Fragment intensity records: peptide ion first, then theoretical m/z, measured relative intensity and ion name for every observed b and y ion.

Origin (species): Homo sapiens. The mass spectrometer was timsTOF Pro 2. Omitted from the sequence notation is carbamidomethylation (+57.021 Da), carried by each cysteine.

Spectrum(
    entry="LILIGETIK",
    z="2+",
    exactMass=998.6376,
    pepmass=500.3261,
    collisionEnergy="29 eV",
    Mz=np.array([227.175, 340.259, 361.245, 490.287, 547.309, 660.393, 740.455, 773.477, 886.561]),
    height=np.array([13, 17, 27, 10, 23, 21, 21, 100, 21]),
    assignment=["b2", "b3", "y3", "y4", "y5", "y6", "b7", "y7", "y8"]
)

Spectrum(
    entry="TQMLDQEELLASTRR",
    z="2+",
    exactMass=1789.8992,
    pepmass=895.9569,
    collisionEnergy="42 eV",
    Mz=np.array([519.300, 589.265, 703.421, 717.324, 816.505, 945.548, 1074.590, 1202.649, 1430.760]),
    height=np.array([89, 92, 75, 87, 84, 93, 100, 52, 70]),
    assignment=["y4", "b5", "y6", "b6", "y7", "y8", "y9", "y10", "y12"]
)

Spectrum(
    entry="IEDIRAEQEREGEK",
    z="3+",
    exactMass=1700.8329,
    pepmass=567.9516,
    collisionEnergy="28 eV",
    Mz=np.array([333.177, 672.847, 685.339, 730.360, 778.371, 794.882, 827.426]),
    height=np.array([58, 80, 100, 83, 76, 73, 84]),
    assignment=["y3", "y11++", "b11++", "y12++", "b13++", "y13++", "b7"]
)

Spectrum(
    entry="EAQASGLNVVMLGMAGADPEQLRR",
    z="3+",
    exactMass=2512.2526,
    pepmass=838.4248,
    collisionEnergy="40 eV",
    Mz=np.array([399.733, 400.183, 487.215, 521.275, 572.363, 650.825, 657.320, 771.363, 772.887, 798.458, 822.421, 870.432, 871.956, 928.977, 969.500, 984.522, 1014.030, 1057.546, 1093.064, 1157.094]),
    height=np.array([71, 97, 33, 78, 48, 75, 28, 49, 87, 68, 83, 47, 100, 70, 41, 51, 67, 47, 56, 60]),
    assignment=["y6++", "b4", "b5", "y9++", "y4", "y12++", "b7", "b8", "y14++", "y6", "y15++", "b9", "y16++", "y17++", "b10", "y8", "y19++", "y20++", "y21++", "y22++"]
)

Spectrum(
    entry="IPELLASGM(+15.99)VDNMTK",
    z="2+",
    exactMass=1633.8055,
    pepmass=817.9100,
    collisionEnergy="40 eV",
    Mz=np.array([211.144, 340.187, 379.201, 453.271, 566.355, 608.271, 637.392, 724.424, 911.396, 928.481, 998.428, 1069.465, 1182.549, 1295.633, 1424.676, 1488.707]),
    height=np.array([53, 100, 63, 86, 64, 56, 60, 53, 86, 32, 61, 57, 68, 79, 39, 64]),
    assignment=["b2", "b3", "y3", "b4", "b5", "y5", "b6", "b7", "y8", "b9", "y9", "y10", "y11", "y12", "y13", "b14"]
)